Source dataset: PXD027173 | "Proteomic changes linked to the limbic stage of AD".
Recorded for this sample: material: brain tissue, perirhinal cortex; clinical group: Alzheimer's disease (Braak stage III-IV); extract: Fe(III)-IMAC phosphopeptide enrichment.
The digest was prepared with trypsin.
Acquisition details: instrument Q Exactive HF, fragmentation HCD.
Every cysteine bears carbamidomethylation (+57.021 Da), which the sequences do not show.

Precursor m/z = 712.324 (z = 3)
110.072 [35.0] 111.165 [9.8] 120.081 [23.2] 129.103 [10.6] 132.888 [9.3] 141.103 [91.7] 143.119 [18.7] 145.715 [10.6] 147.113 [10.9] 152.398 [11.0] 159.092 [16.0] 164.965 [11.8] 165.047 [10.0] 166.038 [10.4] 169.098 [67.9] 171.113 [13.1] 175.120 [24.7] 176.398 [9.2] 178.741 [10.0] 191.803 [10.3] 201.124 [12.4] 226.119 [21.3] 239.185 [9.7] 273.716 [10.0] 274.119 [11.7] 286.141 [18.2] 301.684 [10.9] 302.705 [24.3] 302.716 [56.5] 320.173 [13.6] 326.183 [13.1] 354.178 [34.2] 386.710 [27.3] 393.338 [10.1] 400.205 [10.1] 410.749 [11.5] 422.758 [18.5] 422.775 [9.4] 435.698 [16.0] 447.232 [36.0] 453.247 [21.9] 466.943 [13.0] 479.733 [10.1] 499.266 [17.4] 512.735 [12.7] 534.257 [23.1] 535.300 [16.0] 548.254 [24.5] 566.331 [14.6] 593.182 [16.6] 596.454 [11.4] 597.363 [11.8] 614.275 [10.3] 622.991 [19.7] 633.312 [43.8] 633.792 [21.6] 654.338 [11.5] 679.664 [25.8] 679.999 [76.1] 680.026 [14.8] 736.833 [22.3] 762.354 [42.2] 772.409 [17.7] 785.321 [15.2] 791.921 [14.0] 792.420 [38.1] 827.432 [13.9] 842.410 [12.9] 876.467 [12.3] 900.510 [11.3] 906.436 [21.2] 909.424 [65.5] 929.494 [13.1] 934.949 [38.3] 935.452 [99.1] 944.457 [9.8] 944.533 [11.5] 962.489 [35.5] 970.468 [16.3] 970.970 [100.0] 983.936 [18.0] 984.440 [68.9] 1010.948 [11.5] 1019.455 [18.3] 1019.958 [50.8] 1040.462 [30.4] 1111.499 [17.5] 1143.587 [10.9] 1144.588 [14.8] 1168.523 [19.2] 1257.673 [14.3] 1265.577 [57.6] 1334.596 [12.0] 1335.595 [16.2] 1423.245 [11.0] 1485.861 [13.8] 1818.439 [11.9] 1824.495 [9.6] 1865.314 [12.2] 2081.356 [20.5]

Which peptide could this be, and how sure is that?
PAGGAVLHS[+79.9663]PGAMFEWGSQR [secure, 99%]

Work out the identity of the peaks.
{"imm. H": 110.072, "imm. F": 120.081, "a2": 141.103, "int AV-CO": 143.119, "imm. W": 159.092, "b2": 169.098, "int AV": 171.113, "y1": 175.120, "b3": 226.119, "a5": 326.183, "b5": 354.178, "b9-H3PO4²⁺": 386.710, "b9²⁺": 435.698, "y4": 447.232, "b6": 453.247, "b12-H3PO4²⁺": 499.266, "b11²⁺": 512.735, "b12²⁺": 548.254, "b7": 566.331, "y5": 633.312, "p-H3PO4³⁺": 679.664, "y6": 762.354, "b9-H3PO4": 772.409, "y13²⁺": 785.321, "y15-H3PO4²⁺": 842.410, "y17-H3PO4²⁺": 906.436, "y7": 909.424, "y18-H3PO4²⁺": 934.949, "y19-H3PO4²⁺": 970.468, "y18²⁺": 983.936, "y19-NH3²⁺": 1010.948, "y19²⁺": 1019.455, "y8": 1040.462, "y9": 1111.499, "y10": 1168.523, "y11": 1265.577, "y12-H3PO4": 1334.596, "y12-H3PO4 isotope": 1335.595}

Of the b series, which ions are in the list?
b2, b3, b5, b6, b7, b9, b11 and b12.

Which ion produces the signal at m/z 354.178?
You are looking at b5 at m/z 354.178, which corresponds to the first 5 residues (PAGGA), charge 1+.

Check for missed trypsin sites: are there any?
The peptide contains none.

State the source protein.
Protein rogdi homolog (ROGDI, Q9GZN7), residues 219 to 238.